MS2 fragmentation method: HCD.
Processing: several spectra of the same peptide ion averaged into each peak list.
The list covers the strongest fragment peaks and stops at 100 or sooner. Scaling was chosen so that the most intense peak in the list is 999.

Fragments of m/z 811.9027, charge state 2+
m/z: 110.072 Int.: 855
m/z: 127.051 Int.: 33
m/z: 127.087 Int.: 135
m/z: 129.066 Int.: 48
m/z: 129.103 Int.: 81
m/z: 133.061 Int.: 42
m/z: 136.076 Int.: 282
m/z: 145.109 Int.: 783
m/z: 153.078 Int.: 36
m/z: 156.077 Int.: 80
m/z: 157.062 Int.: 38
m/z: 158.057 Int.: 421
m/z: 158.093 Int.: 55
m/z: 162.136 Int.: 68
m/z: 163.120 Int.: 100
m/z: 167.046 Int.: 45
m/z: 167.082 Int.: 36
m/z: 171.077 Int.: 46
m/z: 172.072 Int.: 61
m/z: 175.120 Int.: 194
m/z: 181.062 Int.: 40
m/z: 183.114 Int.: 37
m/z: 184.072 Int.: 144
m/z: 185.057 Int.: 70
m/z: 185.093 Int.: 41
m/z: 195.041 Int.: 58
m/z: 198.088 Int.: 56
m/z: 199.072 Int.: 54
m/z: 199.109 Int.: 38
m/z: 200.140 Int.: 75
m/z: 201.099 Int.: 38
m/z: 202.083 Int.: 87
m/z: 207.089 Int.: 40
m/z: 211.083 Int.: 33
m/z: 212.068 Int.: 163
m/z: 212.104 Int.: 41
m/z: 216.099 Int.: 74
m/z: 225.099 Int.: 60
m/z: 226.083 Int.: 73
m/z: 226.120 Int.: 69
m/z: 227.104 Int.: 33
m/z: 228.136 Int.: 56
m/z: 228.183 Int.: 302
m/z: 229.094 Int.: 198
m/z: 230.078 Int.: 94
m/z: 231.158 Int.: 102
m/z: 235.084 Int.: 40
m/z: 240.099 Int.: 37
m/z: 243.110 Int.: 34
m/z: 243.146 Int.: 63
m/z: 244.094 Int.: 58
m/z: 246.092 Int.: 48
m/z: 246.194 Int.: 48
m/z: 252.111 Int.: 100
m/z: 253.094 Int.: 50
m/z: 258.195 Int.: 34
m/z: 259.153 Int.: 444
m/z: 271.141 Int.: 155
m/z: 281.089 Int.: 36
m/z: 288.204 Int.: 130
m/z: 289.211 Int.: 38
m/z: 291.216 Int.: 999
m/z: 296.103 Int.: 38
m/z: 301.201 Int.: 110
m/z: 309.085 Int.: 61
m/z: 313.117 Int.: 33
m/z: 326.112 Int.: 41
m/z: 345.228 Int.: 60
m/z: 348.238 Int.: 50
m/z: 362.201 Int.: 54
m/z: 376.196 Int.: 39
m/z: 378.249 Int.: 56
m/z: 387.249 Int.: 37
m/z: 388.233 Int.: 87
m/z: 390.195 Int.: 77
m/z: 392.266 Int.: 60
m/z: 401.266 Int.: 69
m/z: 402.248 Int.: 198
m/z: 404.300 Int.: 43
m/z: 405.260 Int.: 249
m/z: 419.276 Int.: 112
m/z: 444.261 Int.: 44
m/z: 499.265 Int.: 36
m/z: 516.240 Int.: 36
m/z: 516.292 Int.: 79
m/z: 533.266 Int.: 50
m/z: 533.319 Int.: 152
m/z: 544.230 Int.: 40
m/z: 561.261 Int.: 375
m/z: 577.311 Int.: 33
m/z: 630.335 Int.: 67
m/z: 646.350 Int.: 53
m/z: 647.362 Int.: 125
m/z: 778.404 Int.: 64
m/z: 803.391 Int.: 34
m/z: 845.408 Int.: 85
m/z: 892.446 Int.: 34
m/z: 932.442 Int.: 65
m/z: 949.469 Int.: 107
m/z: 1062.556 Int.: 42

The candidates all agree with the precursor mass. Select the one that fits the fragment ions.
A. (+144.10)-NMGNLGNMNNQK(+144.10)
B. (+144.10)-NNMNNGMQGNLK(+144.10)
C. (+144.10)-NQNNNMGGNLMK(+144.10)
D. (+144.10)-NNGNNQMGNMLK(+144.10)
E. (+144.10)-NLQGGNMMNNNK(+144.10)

A, sequence (+144.10)-NMGNLGNMNNQK(+144.10). Matching b and y ions: 12 for A, 3 for B, 2 for C, 3 for D and 3 for E.

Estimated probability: 99%
Identified fragments:
* 291.216 = y1
* 145.109 = cleaved tag
* 259.153 = b1
* 561.261 = b4
* 402.248 = y2-NH3
* 533.319 = y3
* 647.362 = y4
* 419.276 = y2
* 949.469 = y7
* 231.158 = a1
* 845.408 = b7
* 516.292 = y3-NH3
* 390.195 = b2
* 401.266 = y2-H2O
* 630.335 = y4-NH3
* 932.442 = y7-NH3
* 778.404 = y5
* 362.201 = a2
* 533.266 = a4
* 1062.556 = y8
* 544.230 = b4-NH3
* 892.446 = y6
* 803.391 = prec-NH3++